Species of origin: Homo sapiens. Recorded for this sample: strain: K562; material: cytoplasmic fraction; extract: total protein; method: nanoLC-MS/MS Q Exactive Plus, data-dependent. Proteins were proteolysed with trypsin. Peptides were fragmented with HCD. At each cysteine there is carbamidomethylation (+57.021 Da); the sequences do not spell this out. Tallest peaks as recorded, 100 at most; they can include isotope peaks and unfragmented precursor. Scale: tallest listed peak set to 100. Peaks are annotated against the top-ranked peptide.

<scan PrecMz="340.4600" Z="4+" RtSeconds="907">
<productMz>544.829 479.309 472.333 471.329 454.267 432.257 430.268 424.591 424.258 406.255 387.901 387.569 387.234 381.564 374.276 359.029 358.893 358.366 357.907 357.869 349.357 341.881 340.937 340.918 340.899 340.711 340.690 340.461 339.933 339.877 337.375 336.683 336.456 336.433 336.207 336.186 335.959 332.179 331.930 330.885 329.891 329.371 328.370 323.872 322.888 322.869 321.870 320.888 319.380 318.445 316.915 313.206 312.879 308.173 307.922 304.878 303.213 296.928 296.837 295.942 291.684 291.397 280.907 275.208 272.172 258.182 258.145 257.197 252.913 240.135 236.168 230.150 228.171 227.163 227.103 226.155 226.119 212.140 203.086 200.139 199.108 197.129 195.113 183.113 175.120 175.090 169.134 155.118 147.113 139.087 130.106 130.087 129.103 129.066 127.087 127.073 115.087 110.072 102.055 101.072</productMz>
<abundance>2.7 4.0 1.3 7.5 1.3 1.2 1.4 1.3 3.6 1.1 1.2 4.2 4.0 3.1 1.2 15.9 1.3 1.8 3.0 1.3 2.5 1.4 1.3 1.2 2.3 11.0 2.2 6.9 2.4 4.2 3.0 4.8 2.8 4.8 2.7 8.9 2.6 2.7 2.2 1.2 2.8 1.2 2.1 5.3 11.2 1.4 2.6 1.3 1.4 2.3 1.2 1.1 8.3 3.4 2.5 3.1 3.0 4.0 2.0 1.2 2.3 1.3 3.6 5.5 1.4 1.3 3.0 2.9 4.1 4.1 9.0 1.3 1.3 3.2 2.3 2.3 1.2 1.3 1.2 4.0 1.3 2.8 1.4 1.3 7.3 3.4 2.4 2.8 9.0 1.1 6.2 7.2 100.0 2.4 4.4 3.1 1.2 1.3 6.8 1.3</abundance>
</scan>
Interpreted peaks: y1 +K 147.113; y2 +K 275.208; y3 +V 374.276; y4 +P 471.329; y4++ 236.168; y8++ 479.309; y9++ +M 544.829; y10+++ +A 387.234; b2 +AK 200.139; b8+++ 296.837; y1-H2O 129.103; y1-NH3 130.087; y2-H2O 257.197; y2-NH3 258.182; y5-H2O++ 291.684; y7-H2O++ 406.255; b2-NH3 183.113; b3-H2O++ 127.087; precursor-H2O++++ 335.959; precursor-NH3++++ 336.207; precursor++++ 340.461; E immonium 102.055; y1-H2O iso1 130.106; precursor-NH3++++ iso1 336.456; precursor++++ iso1 340.711; y10+++ iso1 387.569; y10+++ iso2 387.901; y4 iso1 472.333
Proposed peptides:
#1 AKAMKTKEPVKK [confident, 99%]
PTMs: none
Chemical formula: C60H111N17O16S
Cleavages seen: 7 of 11
Species: Homo sapiens
Observed mass: 1357.811 Da
Order not shown by the fragments: A1-K2, K5-E8